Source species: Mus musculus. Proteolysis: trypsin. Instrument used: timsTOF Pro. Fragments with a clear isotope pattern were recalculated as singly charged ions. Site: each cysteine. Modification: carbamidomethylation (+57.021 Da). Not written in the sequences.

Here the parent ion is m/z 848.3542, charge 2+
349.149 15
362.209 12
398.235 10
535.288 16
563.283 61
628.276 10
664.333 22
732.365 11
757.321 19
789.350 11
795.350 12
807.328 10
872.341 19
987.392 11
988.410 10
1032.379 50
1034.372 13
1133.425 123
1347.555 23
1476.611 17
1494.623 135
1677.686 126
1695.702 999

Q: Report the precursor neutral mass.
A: With 1.00728 as the proton mass, (m/z − 1.00728) × 2 = 1694.694 Da.

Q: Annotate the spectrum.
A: 628.276 -> y5; 757.321 -> y6; 872.341 -> y7; 1032.379 -> y8; 1133.425 -> y9; 1347.555 -> y10; 1494.623 -> y11; 349.149 -> b3; 563.283 -> b4; 664.333 -> b5; 1476.611 -> y11-H2O; 807.328 -> b6-NH3; 535.288 -> a4; 1695.702 -> prec

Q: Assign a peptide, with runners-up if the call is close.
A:
1) SNFK(hib)TCDESSFCK - fairly high, 90%

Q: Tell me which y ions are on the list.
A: y5, y6, y7, y8, y9, y10 and y11.

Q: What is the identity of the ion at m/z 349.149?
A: The peak at m/z 349.149 belongs to b3, i.e. the first 3 residues (SNF), charge 1+.

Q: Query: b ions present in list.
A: b3, b4 and b5.